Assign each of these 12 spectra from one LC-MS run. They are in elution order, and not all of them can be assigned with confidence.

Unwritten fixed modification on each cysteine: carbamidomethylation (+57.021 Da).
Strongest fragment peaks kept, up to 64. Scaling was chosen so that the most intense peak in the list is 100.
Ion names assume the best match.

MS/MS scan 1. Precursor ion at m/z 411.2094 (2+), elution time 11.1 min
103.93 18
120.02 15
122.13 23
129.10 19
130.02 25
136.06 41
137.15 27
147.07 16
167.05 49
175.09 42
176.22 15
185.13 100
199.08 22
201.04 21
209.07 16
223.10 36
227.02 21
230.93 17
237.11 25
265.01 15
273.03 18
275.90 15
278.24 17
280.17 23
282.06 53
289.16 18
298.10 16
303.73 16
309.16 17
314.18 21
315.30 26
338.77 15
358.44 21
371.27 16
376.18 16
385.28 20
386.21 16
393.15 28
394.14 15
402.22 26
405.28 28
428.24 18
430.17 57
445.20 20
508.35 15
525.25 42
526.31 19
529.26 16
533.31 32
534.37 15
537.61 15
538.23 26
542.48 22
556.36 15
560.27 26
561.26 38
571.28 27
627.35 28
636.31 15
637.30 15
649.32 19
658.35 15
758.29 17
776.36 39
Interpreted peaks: 175.09: y1 | 508.35: y4 | 185.13: b2 | 314.18: b3 | 371.27: b4 | 167.05: b2-H2O | 402.22: precursor-H2O^2 | 136.06: Y immonium
Proposed peptide: SPEGYLR
Assignment confidence: weak

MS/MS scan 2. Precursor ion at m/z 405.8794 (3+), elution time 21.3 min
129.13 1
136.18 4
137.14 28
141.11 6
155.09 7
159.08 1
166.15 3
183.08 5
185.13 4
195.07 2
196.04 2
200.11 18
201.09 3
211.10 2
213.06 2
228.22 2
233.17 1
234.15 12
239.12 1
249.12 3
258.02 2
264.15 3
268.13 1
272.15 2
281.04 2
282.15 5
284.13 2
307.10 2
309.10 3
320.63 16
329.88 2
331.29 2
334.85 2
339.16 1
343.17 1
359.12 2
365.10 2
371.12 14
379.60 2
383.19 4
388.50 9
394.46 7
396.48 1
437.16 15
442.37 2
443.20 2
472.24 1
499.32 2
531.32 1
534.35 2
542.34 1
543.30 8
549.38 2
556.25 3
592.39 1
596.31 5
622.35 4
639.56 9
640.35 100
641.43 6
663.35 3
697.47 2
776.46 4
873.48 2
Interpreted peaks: 185.13: y1 | 282.15: y2 | 383.19: y3 | 543.30: y4 | 272.15: y4^2 | 640.35: y5 | 320.63: y5^2 | 776.46: y6 | 388.50: y6^2 | 873.48: y7 | 437.16: y7^2 | 264.15: y2-H2O | 622.35: y5-H2O | 200.11: a2 | 641.43: y5 M+1
Proposed peptide: NIDPK[+8.0142]PCTPR[+10.0083]
Assignment confidence: very strong

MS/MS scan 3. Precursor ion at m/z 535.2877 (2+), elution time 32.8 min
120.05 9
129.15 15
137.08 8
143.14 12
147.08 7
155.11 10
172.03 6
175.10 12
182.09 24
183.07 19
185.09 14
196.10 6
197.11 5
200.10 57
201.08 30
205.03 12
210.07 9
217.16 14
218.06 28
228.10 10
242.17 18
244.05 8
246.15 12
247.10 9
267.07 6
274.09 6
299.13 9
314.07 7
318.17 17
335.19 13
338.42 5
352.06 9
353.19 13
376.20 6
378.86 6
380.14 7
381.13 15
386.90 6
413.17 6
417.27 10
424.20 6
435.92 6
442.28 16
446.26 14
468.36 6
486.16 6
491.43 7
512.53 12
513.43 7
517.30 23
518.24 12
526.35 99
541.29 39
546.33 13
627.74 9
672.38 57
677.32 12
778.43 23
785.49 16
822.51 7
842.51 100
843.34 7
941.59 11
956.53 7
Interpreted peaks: 185.09: y1 | 314.07: y2 | 442.28: y3 | 541.29: y4 | 672.38: y5 | 785.49: y6 | 842.51: y7 | 941.59: y8 | 228.10: b2 | 424.20: y3-H2O | 210.07: b2-H2O | 267.07: b3-H2O | 200.10: a2 | 526.35: precursor-H2O^2 | 843.34: y7 M+1
Proposed peptide: QVGLMVQER[+10.0083]
Assignment confidence: very strong

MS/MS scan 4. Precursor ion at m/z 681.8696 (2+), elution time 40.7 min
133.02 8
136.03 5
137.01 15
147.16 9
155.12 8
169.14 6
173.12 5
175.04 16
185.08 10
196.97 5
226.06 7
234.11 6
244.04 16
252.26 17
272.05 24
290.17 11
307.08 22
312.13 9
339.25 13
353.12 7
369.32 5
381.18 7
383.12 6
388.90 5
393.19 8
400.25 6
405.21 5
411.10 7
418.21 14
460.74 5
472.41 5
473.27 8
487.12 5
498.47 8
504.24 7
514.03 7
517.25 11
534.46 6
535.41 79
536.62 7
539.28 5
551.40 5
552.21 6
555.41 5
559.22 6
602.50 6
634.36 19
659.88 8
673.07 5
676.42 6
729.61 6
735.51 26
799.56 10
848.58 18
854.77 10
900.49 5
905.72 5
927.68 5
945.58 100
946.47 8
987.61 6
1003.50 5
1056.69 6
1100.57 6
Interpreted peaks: 155.12: y1 | 252.26: y2 | 339.25: y3 | 535.41: y5 | 634.36: y6 | 735.51: y7 | 848.58: y8 | 945.58: y9 | 175.04: b2 | 290.17: b3 | 418.21: b4 | 927.68: y9-H2O | 1056.69: y10-NH3 | 272.05: b3-H2O | 400.25: b4-H2O | 147.16: a2 | 673.07: precursor-H2O^2 | 946.47: y9 M+1
Proposed peptide: SSDQPLTVPVSPK[+8.0142]
Assignment confidence: very strong

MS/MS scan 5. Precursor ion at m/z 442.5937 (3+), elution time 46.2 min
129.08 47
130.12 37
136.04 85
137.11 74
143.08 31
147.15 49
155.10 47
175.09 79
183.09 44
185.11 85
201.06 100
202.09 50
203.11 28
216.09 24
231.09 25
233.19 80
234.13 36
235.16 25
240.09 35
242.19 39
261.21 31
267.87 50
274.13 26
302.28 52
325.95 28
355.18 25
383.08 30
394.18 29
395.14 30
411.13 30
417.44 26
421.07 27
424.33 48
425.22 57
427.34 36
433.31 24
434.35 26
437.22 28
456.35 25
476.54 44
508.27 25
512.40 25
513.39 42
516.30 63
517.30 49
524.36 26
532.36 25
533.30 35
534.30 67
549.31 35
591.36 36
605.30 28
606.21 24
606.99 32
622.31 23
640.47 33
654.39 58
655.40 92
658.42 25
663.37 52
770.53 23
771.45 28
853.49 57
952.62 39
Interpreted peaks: 155.10: y1 | 524.36: y5 | 231.09: y6^3 | 853.49: y7 | 952.62: y8 | 533.30: y9^2 | 606.99: y10^2 | 261.21: b2 | 233.19: a2 | 427.34: y4 or y7^2 | 136.04: Y immonium
Proposed peptide: LFLVYR[+10.0083]PNTGK[+8.0142]
Assignment confidence: very strong

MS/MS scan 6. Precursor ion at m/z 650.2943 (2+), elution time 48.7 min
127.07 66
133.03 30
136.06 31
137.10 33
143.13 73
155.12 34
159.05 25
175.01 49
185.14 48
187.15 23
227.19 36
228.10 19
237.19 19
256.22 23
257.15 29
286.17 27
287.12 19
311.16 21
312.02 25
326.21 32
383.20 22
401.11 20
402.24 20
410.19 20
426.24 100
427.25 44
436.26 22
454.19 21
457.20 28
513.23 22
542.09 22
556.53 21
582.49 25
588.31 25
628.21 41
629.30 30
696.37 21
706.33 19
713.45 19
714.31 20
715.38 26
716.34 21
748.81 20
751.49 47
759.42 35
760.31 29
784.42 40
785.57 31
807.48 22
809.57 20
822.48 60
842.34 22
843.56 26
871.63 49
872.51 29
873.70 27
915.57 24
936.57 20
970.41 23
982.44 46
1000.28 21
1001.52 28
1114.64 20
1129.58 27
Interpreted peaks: 185.14: y1 | 457.20: y4 | 588.31: y5 | 751.49: y6 | 822.48: y7 | 982.44: y8 | 843.56: b7 | 187.15: b2-H2O | 136.06: Y immonium
Proposed peptide: FGLCAYMSQGR[+10.0083]
Assignment confidence: strong

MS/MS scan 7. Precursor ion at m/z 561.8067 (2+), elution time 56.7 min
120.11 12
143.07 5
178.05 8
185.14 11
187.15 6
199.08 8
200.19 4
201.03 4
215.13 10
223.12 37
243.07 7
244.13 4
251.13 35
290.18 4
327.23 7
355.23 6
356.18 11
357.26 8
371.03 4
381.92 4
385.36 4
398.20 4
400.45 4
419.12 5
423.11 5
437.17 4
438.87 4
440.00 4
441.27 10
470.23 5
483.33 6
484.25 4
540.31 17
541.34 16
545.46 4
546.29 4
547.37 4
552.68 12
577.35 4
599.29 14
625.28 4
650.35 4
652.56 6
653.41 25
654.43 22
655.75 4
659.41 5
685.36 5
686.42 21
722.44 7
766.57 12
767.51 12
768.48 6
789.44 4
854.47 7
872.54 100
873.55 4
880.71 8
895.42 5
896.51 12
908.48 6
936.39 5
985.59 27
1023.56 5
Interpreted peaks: 185.14: y1 | 355.23: y3 | 599.29: y5 | 686.42: y6 | 872.54: y7 | 985.59: y8 | 251.13: b2 | 437.17: b3 | 854.47: y7-H2O | 223.12: a2 | 552.68: precursor-H2O^2 | 120.11: F immonium | 873.55: y7 M+1
Proposed peptide: HLWSPFGLR[+10.0083]
Assignment confidence: very strong

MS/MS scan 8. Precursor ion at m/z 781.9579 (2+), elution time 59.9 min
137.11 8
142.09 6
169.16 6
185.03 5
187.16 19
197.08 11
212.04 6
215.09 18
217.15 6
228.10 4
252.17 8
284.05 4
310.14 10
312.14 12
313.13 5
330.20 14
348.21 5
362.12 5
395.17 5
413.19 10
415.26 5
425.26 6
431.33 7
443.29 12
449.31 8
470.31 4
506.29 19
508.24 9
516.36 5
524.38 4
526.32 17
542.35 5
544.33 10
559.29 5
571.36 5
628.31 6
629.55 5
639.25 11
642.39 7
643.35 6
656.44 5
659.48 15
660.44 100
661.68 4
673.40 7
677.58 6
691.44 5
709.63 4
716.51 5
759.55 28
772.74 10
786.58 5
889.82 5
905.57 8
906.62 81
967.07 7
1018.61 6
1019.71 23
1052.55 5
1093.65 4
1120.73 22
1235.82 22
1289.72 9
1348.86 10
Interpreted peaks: 348.21: y3 | 449.31: y4 | 660.44: y6 | 759.55: y7 | 906.62: y8 | 1019.71: y9 | 1120.73: y10 | 1235.82: y11 | 1348.86: y12 | 215.09: b2 | 443.29: b4 | 544.33: b5 | 137.11: y1-H2O | 431.33: y4-H2O | 642.39: y6-H2O | 716.51: y13-H2O^2 | 197.08: b2-H2O | 310.14: b3-H2O | 425.26: b4-H2O | 526.32: b5-H2O | 786.58: b7-H2O | 187.16: a2 | 415.26: a4 | 516.36: a5
Proposed peptide: LTLDTIFVPNTGK[+8.0142]K[+8.0142]
Assignment confidence: very strong

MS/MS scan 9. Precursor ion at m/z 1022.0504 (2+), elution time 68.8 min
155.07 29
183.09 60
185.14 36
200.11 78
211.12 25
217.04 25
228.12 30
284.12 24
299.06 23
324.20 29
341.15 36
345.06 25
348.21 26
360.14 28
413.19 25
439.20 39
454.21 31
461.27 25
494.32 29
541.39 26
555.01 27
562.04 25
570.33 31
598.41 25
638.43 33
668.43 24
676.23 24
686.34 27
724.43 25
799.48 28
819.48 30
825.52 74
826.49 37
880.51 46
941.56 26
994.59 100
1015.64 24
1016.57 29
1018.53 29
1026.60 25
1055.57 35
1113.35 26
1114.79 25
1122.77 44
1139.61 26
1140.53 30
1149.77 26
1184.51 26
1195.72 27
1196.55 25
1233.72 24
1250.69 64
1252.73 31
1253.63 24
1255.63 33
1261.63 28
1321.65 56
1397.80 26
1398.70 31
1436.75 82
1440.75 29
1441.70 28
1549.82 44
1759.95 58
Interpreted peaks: 185.14: y1 | 348.21: y2 | 461.27: y3 | 994.59: y7 | 1122.77: y8 | 562.04: y8^2 | 1250.69: y9 | 1321.65: y10 | 1436.75: y11 | 1549.82: y12 | 1759.95: y14 | 284.12: b3 | 494.32: b5 | 1233.72: y9-NH3 | 880.51: y14^2 or y6-NH3
Proposed peptide: AVLPLLDAQQPCYLLYR[+10.0083]
Assignment confidence: very strong

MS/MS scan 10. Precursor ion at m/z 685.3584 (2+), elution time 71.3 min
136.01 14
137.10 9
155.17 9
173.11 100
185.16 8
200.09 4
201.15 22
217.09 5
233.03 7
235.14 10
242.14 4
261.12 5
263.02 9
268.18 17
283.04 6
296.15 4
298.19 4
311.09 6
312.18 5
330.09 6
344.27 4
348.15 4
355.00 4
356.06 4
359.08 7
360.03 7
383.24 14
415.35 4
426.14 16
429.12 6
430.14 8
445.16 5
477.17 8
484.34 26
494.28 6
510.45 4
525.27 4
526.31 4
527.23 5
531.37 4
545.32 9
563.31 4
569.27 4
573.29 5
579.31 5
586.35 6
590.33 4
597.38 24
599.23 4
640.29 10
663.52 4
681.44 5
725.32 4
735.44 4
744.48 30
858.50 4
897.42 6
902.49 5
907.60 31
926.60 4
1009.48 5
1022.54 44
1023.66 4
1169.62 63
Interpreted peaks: 155.17: y1 | 268.18: y2 | 383.24: y3 | 484.34: y4 | 597.38: y5 | 744.48: y6 | 907.60: y7 | 1022.54: y8 | 1169.62: y9 | 201.15: b2 | 348.15: b3 | 579.31: y5-H2O | 445.16: b4-H2O | 173.11: a2 | 858.50: a7 | 136.01: Y immonium | 1023.66: y8 M+1
Proposed peptide: SLFDYFLTDLK[+8.0142]
Assignment confidence: very strong

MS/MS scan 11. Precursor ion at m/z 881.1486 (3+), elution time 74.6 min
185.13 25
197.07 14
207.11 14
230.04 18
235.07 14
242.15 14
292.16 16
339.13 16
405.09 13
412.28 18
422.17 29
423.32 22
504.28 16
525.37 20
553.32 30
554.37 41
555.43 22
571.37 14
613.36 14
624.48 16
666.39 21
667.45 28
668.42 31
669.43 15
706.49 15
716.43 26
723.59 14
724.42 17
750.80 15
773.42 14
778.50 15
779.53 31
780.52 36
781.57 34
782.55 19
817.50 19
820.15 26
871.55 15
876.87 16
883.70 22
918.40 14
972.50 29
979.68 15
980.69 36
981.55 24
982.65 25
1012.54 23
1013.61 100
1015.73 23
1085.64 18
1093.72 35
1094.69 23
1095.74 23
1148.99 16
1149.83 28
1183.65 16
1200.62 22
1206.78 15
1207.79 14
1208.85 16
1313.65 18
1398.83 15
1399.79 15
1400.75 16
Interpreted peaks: 185.13: y1 | 716.43: y5 | 817.50: y6 | 1013.61: y8 | 1183.65: y10 | 1200.62: y22^2 | 242.15: b2 | 412.28: b4 | 525.37: b5 | 624.48: b6 | 1012.54: b20^2 | 667.45: a7
Proposed peptide: QLAVLVAFSSVTNQGLPVTPTFWR[+10.0083]
Assignment confidence: moderate

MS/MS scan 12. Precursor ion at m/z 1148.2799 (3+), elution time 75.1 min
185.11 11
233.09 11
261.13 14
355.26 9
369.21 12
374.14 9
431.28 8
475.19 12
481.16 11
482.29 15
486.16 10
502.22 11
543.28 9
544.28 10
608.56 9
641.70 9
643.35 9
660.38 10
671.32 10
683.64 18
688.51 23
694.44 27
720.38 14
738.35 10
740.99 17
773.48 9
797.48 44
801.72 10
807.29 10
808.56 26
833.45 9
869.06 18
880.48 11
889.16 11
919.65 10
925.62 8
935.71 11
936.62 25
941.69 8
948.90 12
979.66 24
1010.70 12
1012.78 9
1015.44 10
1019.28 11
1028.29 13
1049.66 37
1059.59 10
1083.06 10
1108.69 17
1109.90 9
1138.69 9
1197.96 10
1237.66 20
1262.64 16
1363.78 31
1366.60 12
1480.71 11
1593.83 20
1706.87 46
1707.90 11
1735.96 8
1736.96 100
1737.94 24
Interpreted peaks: 185.11: y1 | 369.21: y3 | 482.29: y4 | 694.44: y6 | 808.56: y7 | 936.62: y8 | 1049.66: y9 | 1262.64: y11 | 1363.78: y12 | 1736.96: y15 | 869.06: y15^2 | 925.62: y16^2 | 720.38: b7 | 880.48: b8 | 979.66: b9 | 1108.69: b10 | 1237.66: b11 | 1480.71: b13 | 740.99: b13^2 | 1593.83: b14 | 797.48: b14^2 | 1706.87: b15 | 1197.96: b21^2 | 1707.90: b15 M+1 | 1737.94: y15 M+1
Proposed peptide: K[+8.0142]GQVLSVCVEEENIIPYITNVLQNPDLALR[+10.0083]
Assignment confidence: very strong

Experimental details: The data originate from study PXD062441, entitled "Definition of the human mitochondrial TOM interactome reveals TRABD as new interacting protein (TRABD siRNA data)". Species sampled: Homo sapiens. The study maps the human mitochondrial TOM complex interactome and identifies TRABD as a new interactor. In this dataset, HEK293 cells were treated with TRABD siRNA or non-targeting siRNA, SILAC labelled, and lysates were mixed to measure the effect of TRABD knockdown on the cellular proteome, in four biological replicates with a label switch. SILAC-labelled HEK293 Flp-In T-REx cells, siRNA knockdown for 72 h, equal lysate amounts mixed, urea lysis, reduction/alkylation, tryptic in-solution digestion; Vanquish Neo UHPLC coupled to Orbitrap Ascend Tribrid. Sample details: strain: HEK293 Flp-In T-REx; material: whole cell lysate; medium: SILAC DMEM high glucose with 10% dialyzed FBS; time: 72 h after siRNA transfection; silac mix: TRABD siRNA versus non-targeting siRNA. Digestion: trypsin. Precursors were fragmented using HCD; instrument: Orbitrap Ascend. Fragments were measured at unit resolution, so match them within 0.5 m/z.